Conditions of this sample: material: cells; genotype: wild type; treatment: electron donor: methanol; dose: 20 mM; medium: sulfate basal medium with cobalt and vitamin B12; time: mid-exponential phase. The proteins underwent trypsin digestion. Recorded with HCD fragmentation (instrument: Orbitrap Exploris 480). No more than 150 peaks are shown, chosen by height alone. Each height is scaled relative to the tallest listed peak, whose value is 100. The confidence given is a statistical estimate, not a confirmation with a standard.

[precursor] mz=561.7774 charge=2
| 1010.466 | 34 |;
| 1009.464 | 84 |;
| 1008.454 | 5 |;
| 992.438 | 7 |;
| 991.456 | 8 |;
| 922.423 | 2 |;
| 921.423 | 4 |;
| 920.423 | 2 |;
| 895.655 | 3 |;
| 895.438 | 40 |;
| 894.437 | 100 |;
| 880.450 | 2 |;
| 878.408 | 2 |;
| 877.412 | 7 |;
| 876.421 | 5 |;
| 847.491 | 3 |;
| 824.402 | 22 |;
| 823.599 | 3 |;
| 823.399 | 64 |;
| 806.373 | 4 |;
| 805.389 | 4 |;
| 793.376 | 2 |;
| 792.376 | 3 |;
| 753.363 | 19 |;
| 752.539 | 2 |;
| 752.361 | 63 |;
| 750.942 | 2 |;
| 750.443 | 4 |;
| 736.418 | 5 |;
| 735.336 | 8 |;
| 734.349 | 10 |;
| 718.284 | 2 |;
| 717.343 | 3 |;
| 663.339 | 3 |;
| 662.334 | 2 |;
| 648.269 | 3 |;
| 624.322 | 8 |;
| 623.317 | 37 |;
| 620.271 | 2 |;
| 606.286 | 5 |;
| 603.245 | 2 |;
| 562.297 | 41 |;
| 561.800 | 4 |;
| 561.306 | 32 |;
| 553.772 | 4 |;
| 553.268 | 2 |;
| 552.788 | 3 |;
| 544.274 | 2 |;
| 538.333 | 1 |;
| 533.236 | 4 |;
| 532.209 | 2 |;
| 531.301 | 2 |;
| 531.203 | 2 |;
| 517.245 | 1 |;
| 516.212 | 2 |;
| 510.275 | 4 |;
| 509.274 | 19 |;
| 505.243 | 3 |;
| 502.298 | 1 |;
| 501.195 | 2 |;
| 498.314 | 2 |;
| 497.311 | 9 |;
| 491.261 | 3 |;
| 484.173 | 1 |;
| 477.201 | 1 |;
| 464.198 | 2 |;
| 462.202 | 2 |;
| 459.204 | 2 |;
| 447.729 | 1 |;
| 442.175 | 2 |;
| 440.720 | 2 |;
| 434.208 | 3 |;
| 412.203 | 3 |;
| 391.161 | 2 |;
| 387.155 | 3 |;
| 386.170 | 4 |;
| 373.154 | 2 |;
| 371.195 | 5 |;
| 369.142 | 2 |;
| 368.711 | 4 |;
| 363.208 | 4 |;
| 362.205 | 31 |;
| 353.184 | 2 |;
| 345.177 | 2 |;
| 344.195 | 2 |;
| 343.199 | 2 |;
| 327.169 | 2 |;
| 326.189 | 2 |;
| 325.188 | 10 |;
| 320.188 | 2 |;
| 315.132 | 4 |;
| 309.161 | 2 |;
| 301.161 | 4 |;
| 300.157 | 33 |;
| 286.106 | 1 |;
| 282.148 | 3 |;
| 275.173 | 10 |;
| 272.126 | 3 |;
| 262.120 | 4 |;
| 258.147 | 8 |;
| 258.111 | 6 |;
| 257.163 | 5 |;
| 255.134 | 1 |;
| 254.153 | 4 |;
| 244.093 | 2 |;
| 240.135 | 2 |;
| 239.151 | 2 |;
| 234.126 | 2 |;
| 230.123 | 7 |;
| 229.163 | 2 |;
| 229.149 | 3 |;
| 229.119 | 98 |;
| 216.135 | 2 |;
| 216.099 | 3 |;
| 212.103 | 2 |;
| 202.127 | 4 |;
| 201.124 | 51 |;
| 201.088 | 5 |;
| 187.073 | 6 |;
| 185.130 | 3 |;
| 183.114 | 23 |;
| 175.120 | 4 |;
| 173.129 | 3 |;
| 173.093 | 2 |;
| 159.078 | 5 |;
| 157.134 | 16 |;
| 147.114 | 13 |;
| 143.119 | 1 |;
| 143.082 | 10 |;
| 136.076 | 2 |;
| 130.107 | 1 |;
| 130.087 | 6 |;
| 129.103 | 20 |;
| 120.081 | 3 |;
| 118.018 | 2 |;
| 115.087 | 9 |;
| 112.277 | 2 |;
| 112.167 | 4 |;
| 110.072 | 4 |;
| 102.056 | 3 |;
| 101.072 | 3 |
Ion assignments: y1 147.114 | y2 275.173 | y3 362.205 | y4 509.274 | y5 623.317 | y6 752.361 | y7 823.399 | y7^2 412.203 | y8 894.437 | y9 1009.464 | b2 229.119 | b3 300.157 | b4 371.195 | y1-H2O 129.103 | y1-NH3 130.087 | y2-H2O 257.163 | y2-NH3 258.147 | y3-H2O 344.195 | y3-NH3 345.177 | y4-H2O 491.261 | y5-NH3 606.286 | y6-H2O 734.349 | y6-NH3 735.336 | y7-H2O 805.389 | y7-NH3 806.373 | y8-H2O 876.421 | y8-NH3 877.412 | y9-H2O 991.456 | y9-NH3 992.438 | b3-H2O 282.148 | b4-H2O 353.184 | a2 201.124 | a4 343.199 | p-NH3^2 553.268 | internal AA-CO 115.087 | internal AA 143.082 | internal DA-CO 159.078 | internal AE-CO 173.093 | internal DA 187.073 | internal AE 201.088 | internal SQ 216.099 | internal NF-CO 234.126 | internal EN 244.093 | internal DAA 258.111 | internal NF 262.120 | internal AAE 272.126 | internal AEN 315.132 | internal ENF-H2O 373.154 | internal AAEN 386.170 | internal DAAE 387.155 | internal ENF 391.161 | internal AENF 462.202 | imm Q 101.072 | imm E 102.056 | imm F 120.081 | y1-H2O isotope 130.107 | a2 isotope 202.127 | b2 isotope 230.123 | b3 isotope 301.161 | y3 isotope 363.208 | y4 isotope 510.275 | y5 isotope 624.322 | y6 isotope 753.363 | y7 isotope 824.402 | y8-NH3 isotope 878.408 | y8 isotope 895.438 | y9 isotope 1010.466
Likeliest peptide: LDAAENFSQK - confident
Modifications: none; Precursor mass error: +4.4 ppm; Intensity explained: 76%; Backbone bonds with an ion: 9 of 9; Protein match: Uncharacterized protein (C3Y92_02875, A0A4P6HMB9); Observed mass: 1121.540 Da; Order taken from the database: none